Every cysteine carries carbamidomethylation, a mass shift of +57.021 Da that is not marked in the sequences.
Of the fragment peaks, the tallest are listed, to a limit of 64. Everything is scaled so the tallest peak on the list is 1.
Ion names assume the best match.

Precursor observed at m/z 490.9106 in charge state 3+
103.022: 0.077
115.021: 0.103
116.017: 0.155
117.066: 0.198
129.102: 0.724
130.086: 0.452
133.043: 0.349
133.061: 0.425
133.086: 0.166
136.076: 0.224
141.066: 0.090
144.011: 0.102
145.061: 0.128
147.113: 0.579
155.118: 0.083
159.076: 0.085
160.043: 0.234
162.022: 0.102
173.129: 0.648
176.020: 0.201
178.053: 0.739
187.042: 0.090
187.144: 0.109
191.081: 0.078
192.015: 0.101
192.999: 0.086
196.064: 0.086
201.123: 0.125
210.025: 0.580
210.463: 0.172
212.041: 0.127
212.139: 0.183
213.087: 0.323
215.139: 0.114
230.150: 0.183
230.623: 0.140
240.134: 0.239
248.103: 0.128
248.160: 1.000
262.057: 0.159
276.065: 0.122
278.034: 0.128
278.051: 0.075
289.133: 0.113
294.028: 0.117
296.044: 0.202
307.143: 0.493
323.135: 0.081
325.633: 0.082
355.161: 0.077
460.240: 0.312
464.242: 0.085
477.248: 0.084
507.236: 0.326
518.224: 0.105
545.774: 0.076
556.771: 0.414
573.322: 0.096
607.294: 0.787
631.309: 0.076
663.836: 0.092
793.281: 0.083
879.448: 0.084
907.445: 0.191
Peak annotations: [(147.11, "y1"), (307.14, "y2"), (477.25, "y4"), (507.24, "y8^2+"), (556.77, "y9^2+"), (607.29, "y10^2+"), (663.84, "y11^2+"), (145.06, "b2"), (129.10, "y1-H2O"), (130.09, "y1-NH3"), (289.13, "y2-H2O"), (240.13, "b3-H2O"), (117.07, "a2"), (230.15, "a3"), (133.04, "imm. C(cam)"), (136.08, "imm. Y")]
Best hit: GSITVGRCYGLCK (prob. 0.99)
PTMs: only the fixed ones | Monoisotopic mass: 1469.7119 Da | Mass error: -1.3 ppm | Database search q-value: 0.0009 | Observed mass: 1469.710 Da

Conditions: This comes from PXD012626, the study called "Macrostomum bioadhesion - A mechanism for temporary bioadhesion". The analysed material came from Macrostomum lignano. Experimental condition: strain: DV1; material: adhesive footprints. Protease: trypsin. Instrument: Q Exactive, HCD.